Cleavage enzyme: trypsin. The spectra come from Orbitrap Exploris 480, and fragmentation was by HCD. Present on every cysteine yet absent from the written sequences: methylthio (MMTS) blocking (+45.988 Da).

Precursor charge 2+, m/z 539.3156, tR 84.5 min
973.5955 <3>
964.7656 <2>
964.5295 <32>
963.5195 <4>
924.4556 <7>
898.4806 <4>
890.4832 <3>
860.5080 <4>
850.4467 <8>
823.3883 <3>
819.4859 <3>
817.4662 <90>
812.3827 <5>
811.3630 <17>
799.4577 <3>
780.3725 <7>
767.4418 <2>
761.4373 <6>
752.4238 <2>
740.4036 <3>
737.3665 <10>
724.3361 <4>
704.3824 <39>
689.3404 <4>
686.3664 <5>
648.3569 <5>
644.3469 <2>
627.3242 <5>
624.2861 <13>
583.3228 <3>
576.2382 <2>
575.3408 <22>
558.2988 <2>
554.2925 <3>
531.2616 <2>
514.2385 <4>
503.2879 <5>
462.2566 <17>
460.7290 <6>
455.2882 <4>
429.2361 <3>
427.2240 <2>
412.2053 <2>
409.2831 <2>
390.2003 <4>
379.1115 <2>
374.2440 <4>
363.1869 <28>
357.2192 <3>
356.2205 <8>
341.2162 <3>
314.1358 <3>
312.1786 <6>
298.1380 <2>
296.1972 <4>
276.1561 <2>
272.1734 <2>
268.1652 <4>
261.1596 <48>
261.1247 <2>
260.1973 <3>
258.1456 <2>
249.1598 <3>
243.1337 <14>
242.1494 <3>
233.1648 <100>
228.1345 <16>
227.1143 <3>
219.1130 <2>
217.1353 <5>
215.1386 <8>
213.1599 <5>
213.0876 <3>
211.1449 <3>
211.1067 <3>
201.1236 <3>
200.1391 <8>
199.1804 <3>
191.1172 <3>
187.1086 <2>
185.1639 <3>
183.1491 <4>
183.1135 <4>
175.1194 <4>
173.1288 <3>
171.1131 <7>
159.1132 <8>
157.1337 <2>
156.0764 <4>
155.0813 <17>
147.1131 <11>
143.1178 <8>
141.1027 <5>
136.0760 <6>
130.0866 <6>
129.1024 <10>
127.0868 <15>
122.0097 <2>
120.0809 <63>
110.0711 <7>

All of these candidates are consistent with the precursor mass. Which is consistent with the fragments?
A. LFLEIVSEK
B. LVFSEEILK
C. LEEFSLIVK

LFLEIVSEK, listed as A. Matched b and y fragment ions: 11 for A, 4 for B and 3 for C.

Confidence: very strong
Peak assignments: 120.08: imm(F) | 129.10: y1-H2O | 130.09: y1-NH3 | 147.11: y1 | 159.11: VS-CO internal | 185.16: IV-CO internal | 187.11: VS internal | 213.16: IV internal | 215.14: LE-CO internal | 233.16: a2 | 243.13: LE internal | 258.15: y2-H2O | 261.16: b2 | 276.16: y2 | 356.22: LEI internal | 363.19: y3 | 374.24: b3 | 390.20: FLE internal | 429.24: EIVS internal | 455.29: LEIV internal | 462.26: y4 | 503.29: b4 | 575.34: y5 | 686.37: y6-H2O | 704.38: y6 | 799.46: y7-H2O | 817.47: y7 | 964.53: y8